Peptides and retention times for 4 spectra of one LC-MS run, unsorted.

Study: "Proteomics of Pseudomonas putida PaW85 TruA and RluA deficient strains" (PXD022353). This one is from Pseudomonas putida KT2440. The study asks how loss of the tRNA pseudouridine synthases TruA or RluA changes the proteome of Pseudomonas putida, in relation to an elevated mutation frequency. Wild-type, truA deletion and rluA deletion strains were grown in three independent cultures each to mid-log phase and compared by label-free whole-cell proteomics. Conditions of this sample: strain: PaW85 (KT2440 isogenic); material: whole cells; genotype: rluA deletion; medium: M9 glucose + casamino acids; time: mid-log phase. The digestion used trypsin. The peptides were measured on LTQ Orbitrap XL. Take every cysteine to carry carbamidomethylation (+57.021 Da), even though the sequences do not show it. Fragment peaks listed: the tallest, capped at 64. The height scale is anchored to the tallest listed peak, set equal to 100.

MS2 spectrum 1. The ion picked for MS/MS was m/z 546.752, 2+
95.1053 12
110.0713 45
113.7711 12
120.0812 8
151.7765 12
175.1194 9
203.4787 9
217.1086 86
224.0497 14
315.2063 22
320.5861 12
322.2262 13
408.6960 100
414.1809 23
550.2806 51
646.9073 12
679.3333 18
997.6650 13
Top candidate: FEHEHHTR (98%)
Interpreted peaks:
408.6960	y6++
550.2806	y4
110.0713	H immonium
414.1809	b3
679.3333	y5
175.1194	y1
120.0812	F immonium
tR = 22.2 min

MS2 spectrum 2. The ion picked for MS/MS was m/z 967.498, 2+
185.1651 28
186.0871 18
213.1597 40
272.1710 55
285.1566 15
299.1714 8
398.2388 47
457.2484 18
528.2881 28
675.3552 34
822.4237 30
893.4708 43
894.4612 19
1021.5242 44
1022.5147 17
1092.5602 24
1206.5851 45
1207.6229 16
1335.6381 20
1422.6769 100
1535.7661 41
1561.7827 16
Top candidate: IVGQLSENAQAFFAGQPR at M+1 (90%)
Interpreted peaks:
1422.6769	y13
272.1710	y2
398.2388	b4
1206.5851	y11
1021.5242	y9
893.4708	y8
1535.7661	y14
213.1597	b2
675.3552	y6
822.4237	y7
185.1651	a2
528.2881	y5
1092.5602	y10
1335.6381	y12
894.4612	b9-H2O
457.2484	y4
186.0871	int(GQ)
1022.5147	b10-H2O
285.1566	int(VGQ)
299.1714	int(GQL)
tR = 172.8 min

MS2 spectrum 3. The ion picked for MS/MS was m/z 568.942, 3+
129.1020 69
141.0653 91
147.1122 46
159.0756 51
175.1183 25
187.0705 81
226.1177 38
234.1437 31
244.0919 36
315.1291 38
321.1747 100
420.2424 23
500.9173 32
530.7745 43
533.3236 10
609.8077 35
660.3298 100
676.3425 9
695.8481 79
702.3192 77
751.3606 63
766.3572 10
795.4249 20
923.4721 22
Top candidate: ADQATSAHQFDIVSSK (99%)
Interpreted peaks:
321.1747	y3
660.3298	y12++
187.0705	b2
695.8481	y13++
129.1020	y1-H2O
751.3606	y14-NH3++
159.0756	a2
147.1122	y1
530.7745	y9++
315.1291	b3
244.0919	int(DQ)
609.8077	y11++
234.1437	y2
420.2424	y4
923.4721	y8
795.4249	y7
533.3236	y5
tR = 86.6 min

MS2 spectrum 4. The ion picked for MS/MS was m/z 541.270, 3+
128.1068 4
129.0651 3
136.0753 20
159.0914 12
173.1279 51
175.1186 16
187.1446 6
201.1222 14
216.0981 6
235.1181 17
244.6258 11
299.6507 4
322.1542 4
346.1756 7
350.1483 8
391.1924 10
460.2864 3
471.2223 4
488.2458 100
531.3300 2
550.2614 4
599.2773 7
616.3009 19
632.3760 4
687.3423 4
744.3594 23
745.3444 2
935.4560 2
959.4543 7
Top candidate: VTYWLSQGAQPSER (99%)
Interpreted peaks:
488.2458	y4
173.1279	a2
744.3594	y7
136.0753	Y immonium
616.3009	y5
175.1186	y1
201.1222	b2
159.0914	W immonium
244.6258	y4++
391.1924	y3
350.1483	int(YW)
959.4543	y9
346.1756	b3-H2O
599.2773	y5-NH3
216.0981	int(SQ)
322.1542	int(YW-CO)
687.3423	y6
550.2614	b4
299.6507	y5-H2O++
471.2223	y4-NH3
129.0651	int(GA)
935.4560	b8
tR = 128.5 min